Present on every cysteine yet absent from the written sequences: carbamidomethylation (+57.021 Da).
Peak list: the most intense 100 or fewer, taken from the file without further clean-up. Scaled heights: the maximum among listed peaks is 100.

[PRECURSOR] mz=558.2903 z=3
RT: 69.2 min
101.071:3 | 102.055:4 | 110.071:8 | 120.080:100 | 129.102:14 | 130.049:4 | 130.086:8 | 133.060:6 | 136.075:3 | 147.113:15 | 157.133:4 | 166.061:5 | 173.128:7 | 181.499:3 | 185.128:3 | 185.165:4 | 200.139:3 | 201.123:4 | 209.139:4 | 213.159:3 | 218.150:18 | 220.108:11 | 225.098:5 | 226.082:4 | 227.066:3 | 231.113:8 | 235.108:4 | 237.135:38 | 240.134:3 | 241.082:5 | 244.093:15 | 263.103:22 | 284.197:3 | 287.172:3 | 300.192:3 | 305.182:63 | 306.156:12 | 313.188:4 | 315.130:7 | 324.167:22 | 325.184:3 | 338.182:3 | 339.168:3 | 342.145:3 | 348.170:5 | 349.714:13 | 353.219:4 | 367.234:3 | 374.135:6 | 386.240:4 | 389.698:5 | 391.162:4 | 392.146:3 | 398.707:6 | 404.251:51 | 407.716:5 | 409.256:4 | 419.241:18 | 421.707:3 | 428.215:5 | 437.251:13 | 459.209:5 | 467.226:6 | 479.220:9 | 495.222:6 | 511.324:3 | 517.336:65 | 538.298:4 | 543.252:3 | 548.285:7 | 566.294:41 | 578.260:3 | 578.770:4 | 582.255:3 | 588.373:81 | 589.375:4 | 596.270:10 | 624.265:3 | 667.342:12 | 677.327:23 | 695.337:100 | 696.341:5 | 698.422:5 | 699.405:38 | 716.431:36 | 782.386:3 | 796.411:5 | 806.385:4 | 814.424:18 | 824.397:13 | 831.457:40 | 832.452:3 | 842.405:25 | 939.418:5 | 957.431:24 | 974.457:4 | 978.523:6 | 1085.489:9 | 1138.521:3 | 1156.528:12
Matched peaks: immonium Q (101.071); immonium E (102.055); immonium H (110.071); immonium F (120.080); y1-H2O (129.102); y1-NH3 (130.086); y1 (147.113); int(AL-CO) (157.133); int(AL) (185.128); int(LV-CO) (185.165); y2-H2O (200.139); y2-NH3 (201.123); a2 (209.139); int(LV) (213.159); y2 (218.150); int(HS) (225.098); int(FD-CO) (235.108); b2 (237.135); int(DQ) (244.093); int(FD) (263.103); int(ALV) (284.197); y3-H2O (287.172); int(LVS) (300.192); y3 (305.182); b3-H2O (306.156); int(QAL) (313.188); int(DQA) (315.130); b3 (324.167); int(HSI) (338.182); b6-H2O++ (339.168); b6++ (348.170); y7-H2O++ (349.714); int(EFD-H2O) (374.135); y4-H2O (386.240); int(FDQ) (391.162); int(EFD) (392.146); y4 (404.251); y8-NH3++ (407.716); a4 (409.256); b4-H2O (419.241); b7++ (421.707); int(DQAL) (428.215); b4 (437.251); int(SIEE) (459.209); int(HSIE) (467.226); b8++ (479.220); y5 (517.336); a5 (538.298); b9++ (543.252); b5-H2O (548.285); b5 (566.294); b10++ (578.770); y6 (588.373); y6 iso1 (589.375); a6 (667.342); b6-H2O (677.327); b6 (695.337); b6 iso1 (696.341); y7-H2O (698.422); y7-NH3 (699.405); y7 (716.431); y8-NH3 (814.424); b7-H2O (824.397); y8 (831.457); b7 (842.405); b8-H2O (939.418); b8 (957.431); y9 (978.523); b9 (1085.489); b10-H2O (1138.521); b10 (1156.528)
Assignment: VHSIEEFDQALVSAK (95%)
Modified residues: none | Elemental formula: C74H117N19O25 | Error: +1.4 ppm | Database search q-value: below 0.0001 | Source protein: Thioredoxin-like protein cdsp32 (KIW84_060030, A0A9D5A4L7) | Position in protein: 73-87 | Taxon: Pisum sativum | Stretches of unproven order: V1-H2

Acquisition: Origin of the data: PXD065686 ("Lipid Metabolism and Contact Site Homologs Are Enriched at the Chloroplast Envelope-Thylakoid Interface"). In terms of species, the sample is from Lathyrus oleraceus. Sample details: material: chloroplast membrane fraction; extract: sucrose gradient membrane fraction, in-gel tryptic digest. Proteins were digested with trypsin. The mass spectrometer used for acquisition was Orbitrap Eclipse.